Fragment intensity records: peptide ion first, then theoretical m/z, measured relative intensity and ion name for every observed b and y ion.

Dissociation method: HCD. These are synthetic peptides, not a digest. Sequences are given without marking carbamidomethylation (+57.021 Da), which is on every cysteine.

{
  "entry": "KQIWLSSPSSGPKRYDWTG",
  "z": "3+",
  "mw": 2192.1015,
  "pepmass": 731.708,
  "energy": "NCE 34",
  "mz_array": [177.087, 257.161, 278.666, 335.208, 363.166, 370.245, 422.240, 511.756, 514.282, 540.267, 556.324, 583.783, 627.299, 669.408, 675.826, 719.341, 756.440, 762.857, 797.358, 819.400, 843.472, 912.439, 915.979, 925.453, 968.981, 1022.505, 1033.010, 1079.527, 1166.559, 1253.591, 1350.644],
  "intensity_array": [542, 764, 29, 158, 162, 825, 22, 86, 18, 94, 267, 167, 98, 180, 1000, 410, 55, 674, 126, 547, 164, 507, 50, 46, 262, 214, 67, 249, 171, 118, 107],
  "ion": ["y_2", "b_2", "b_4^2", "b_5^2", "y_3", "b_3", "b_7^2", "y_8^2", "b_9^2", "y_9^2", "b_4", "y_10^2", "y_11^2", "b_5", "y_12^2", "y_13^2", "b_6", "y_14^2", "y_6", "y_15^2", "b_7", "y_16^2", "b_16^2", "y_7", "y_17^2", "y_8", "y_18^2", "y_9", "y_10", "y_11", "y_12"]
}

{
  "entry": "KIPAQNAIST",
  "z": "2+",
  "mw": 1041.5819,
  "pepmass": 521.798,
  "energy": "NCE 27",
  "mz_array": [120.066, 207.098, 242.186, 269.671, 320.182, 326.692, 339.239, 362.211, 410.276, 418.753, 462.269, 505.262, 538.335, 633.320, 652.378, 704.357, 723.415, 801.410, 836.499, 923.531],
  "intensity_array": [282, 802, 234, 7, 27, 135, 11, 435, 14, 65, 107, 9, 57, 11, 155, 7, 665, 300, 1000, 197],
  "ion": ["y_1", "y_2", "b_2", "b_5^2", "y_3", "b_6^2", "b_3", "b_7^2", "b_4", "b_8^2", "b_9^2", "y_5", "b_5", "y_6", "b_6", "y_7", "b_7", "y_8", "b_8", "b_9"]
}

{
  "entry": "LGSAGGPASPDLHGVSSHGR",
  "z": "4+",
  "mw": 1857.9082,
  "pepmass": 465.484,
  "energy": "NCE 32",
  "mz_array": [171.113, 175.119, 232.140, 258.145, 279.476, 317.170, 350.180, 369.199, 386.203, 387.863, 416.874, 418.710, 443.225, 456.231, 472.904, 475.252, 491.911, 532.765, 540.278, 543.263, 543.266, 580.788, 581.292, 611.315, 624.808, 642.332, 660.326, 699.353, 708.853, 737.363, 765.874, 836.412],
  "intensity_array": [243, 448, 65, 140, 53, 44, 46, 82, 46, 198, 107, 317, 217, 169, 397, 299, 61, 144, 60, 252, 252, 87, 1000, 231, 683, 127, 400, 453, 192, 86, 67, 160],
  "ion": ["b_2", "y_1", "y_2", "b_3", "y_8^3", "y_9^3", "y_7^2", "y_3", "b_5", "y_11^3", "y_12^3", "y_8^2", "b_6", "y_4", "y_14^3", "y_9^2", "y_15^3", "y_10^2", "b_7", "y_5", "b_18^3", "b_13^2", "y_11^2", "b_8", "y_12^2", "y_6", "y_13^2", "y_7", "y_14^2", "y_15^2", "y_16^2", "y_8"]
}

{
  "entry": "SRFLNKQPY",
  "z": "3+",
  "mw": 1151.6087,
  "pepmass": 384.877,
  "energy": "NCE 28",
  "mz_array": [182.081, 196.108, 244.140, 279.134, 309.672, 373.719, 391.209, 407.193, 437.748, 455.245, 486.275, 504.293, 533.296, 535.287, 618.336, 649.330, 746.431, 874.489],
  "intensity_array": [518, 18, 458, 599, 15, 93, 1000, 44, 521, 35, 438, 406, 17, 193, 273, 159, 456, 12],
  "ion": ["y_1", "b_3^2", "b_2", "y_2", "b_5^2", "b_6^2", "b_3", "y_3", "b_7^2", "y_7^2", "b_8^2", "b_4", "y_8^2", "y_4", "b_5", "y_5", "b_6", "b_7"]
}

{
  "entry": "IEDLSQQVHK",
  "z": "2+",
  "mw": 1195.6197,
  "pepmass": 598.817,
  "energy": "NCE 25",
  "mz_array": [147.113, 243.134, 284.172, 358.161, 363.698, 383.240, 420.240, 471.245, 477.754, 511.299, 525.764, 542.275, 558.277, 639.357, 686.336, 726.389, 814.394, 839.473, 913.463, 954.500, 1050.521, 1083.543],
  "intensity_array": [239, 845, 339, 745, 24, 123, 99, 123, 606, 120, 18, 669, 47, 186, 33, 734, 52, 242, 67, 1000, 151, 209],
  "ion": ["y_1", "b_2", "y_2", "b_3", "y_6^2", "y_3", "y_7^2", "b_4", "y_8^2", "y_4", "b_9^2", "y_9^2", "b_5", "y_5", "b_6", "y_6", "b_7", "y_7", "b_8", "y_8", "b_9", "y_9"]
}

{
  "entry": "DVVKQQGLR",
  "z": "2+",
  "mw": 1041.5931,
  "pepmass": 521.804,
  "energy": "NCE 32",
  "mz_array": [175.119, 215.103, 288.203, 314.171, 345.224, 365.222, 414.756, 442.266, 464.290, 473.283, 570.325, 601.342, 698.383, 729.437, 755.405, 828.505, 868.489],
  "intensity_array": [141, 627, 22, 97, 146, 544, 656, 22, 144, 284, 51, 988, 21, 1000, 9, 587, 12],
  "ion": ["y_1", "b_2", "y_2", "b_3", "y_3", "y_6^2", "y_7^2", "b_4", "y_8^2", "y_4", "b_5", "y_5", "b_6", "y_6", "b_7", "y_7", "b_8"]
}